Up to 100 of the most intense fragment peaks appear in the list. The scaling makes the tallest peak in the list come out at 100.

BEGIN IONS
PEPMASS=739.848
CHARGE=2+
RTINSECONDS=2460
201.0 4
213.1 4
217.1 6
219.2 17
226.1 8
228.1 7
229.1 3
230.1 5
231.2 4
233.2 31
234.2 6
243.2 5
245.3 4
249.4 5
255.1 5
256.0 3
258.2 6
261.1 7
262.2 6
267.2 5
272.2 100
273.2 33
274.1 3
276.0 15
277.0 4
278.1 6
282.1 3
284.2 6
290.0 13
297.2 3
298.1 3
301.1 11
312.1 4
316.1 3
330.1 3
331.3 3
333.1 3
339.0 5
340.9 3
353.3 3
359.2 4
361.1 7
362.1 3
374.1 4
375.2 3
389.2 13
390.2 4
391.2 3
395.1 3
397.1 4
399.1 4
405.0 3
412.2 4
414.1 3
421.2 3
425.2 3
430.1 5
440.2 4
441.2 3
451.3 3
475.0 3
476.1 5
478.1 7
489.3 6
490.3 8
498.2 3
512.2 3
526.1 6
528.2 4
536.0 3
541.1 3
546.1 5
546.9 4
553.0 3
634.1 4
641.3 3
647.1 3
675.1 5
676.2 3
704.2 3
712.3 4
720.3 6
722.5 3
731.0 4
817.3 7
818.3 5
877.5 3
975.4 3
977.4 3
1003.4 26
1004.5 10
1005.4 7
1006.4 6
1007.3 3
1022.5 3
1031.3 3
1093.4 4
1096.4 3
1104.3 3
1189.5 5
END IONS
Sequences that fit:
- M[Oxidation]AAADPGELESIMK	high
Elemental formula: C61H103N15O23S2 | Calculated monoisotopic mass: 1477.6793 Da | Backbone bonds with an ion: 8 of 13 | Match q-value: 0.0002 | Observed mass: 1477.681 Da
Annotated peaks:
b2-H2O 201.0
b2 219.2
b3-H2O 272.2
y2 278.1
b3 290.0
a4 333.1
b4 361.1
y3-NH3 374.1
y3 391.2
b5 476.1
y4 478.1
y6 720.3
y9 1003.4
y9 isotope 1004.5
y11 1189.5

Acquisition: Material from Bacillus subtilis subsp. subtilis NCIB 3610 = ATCC 6051 = DSM 10 was analysed. Experimental condition: strain: NCIB 3610; material: pellicle biofilm cells; time: 28 h. The digest was prepared with trypsin. Fragmentation type: HCD. MS2 resolution: low (0.5 m/z tolerance).